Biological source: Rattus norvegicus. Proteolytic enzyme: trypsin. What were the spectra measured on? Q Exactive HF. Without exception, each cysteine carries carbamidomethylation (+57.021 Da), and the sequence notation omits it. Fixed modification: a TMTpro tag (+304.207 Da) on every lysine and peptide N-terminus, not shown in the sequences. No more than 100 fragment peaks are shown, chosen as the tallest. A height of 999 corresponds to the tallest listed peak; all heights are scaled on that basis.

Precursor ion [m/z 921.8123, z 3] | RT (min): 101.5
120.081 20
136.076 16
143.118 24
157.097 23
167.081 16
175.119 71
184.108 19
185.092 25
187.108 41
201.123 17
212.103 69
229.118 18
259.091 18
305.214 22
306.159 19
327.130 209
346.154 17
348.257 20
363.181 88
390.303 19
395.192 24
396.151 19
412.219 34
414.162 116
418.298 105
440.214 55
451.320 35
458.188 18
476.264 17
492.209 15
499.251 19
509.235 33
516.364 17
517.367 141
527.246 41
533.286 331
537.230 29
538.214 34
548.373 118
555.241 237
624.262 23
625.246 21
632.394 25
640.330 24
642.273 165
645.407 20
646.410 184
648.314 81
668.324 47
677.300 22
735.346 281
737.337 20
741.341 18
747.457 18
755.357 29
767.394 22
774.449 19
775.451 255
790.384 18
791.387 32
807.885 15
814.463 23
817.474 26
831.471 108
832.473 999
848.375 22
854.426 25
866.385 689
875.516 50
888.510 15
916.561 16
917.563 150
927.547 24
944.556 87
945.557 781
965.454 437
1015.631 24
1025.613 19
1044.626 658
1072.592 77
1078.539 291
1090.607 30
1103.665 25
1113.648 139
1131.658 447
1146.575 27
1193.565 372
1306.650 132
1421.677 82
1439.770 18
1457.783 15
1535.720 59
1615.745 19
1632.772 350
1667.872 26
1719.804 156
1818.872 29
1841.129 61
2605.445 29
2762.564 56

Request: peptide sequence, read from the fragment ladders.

The precursor ion (m/z 921.8123, charge 3+) has a neutral mass of 2762.415 Da.

Take water plus a proton (19.018) as the start and read the y series from the C-terminus:
y1 175.119: +156.101 = R
y2 306.159: +131.040 = M
y3 363.181: +57.022 = G
y4 476.264: +113.083 = L/I
y5 533.286: +57.022 = G
y6 648.314: +115.028 = D
y7 735.346: +87.032 = S
y8 866.385: +131.039 = M
y9 965.454: +99.069 = V
y10 1078.539: +113.085 = L/I
y11 1193.565: +115.026 = D
y12 1306.650: +113.085 = L/I
y13 1421.677: +115.027 = D
y14 1535.720: +114.043 = N
y15 1632.772: +97.052 = P
y16 1719.804: +87.032 = S
y17 1818.872: +99.068 = V
The whole peptide (MH+) lies 944.55 above the last y ion, matching a gap, not read here

b series, N-terminal end first, starting from the mass of a proton (1.007):
b1 418.298: +417.291 = L/I with the terminal +304.21
b2 517.367: +99.069 = V
b3 646.410: +129.043 = E
b4 775.451: +129.041 = E
b5 832.473: +57.022 = G
b6 945.557: +113.084 = L/I
b7 1044.626: +99.069 = V
b8 1131.658: +87.032 = S
b 1457.783: +326.125 = possibly Y + Y

Match: LVEEGIVSPNDLDLVMSDGLGMR, calculated mass 2762.416 Da. Note that the steps do not separate L from I.

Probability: 99%
Matched peaks: int. SP-CO 157.10, int. SP-H2O 167.08, y1 175.12, int. PN-CO 184.11, int. SP 185.09, int. VS 187.11, int. VE-CO 201.12, int. PN 212.10, int. VE 229.12, int. EE 259.09, whole tag 305.21, y2 306.16, int. PND 327.13, y3-NH3 346.15, y3 363.18, a1 390.30, int. SPND 414.16, b1 418.30, int. PNDL 440.21, int. NDLD 458.19, y4 476.26, b2 517.37, y5 533.29, int. PNDLD 555.24, b3 646.41, y6 648.31, int. PNDLDL 668.32, y7 735.35, a4 747.46, b4 775.45, y15-H2O++ 807.89, b5-H2O 814.46, b5 832.47, y8-H2O 848.38, y8 866.39, a6 917.56, b6-H2O 927.55, b6 945.56, y9 965.45, b7 1044.63, y10 1078.54, a8 1103.67, b8-H2O 1113.65, b8 1131.66, y11 1193.57, y12 1306.65, y13 1421.68, b11-H2O 1439.77, b11 1457.78, y14 1535.72, y15-NH3 1615.75, y15 1632.77, b13-H2O 1667.87, y16 1719.80, y17 1818.87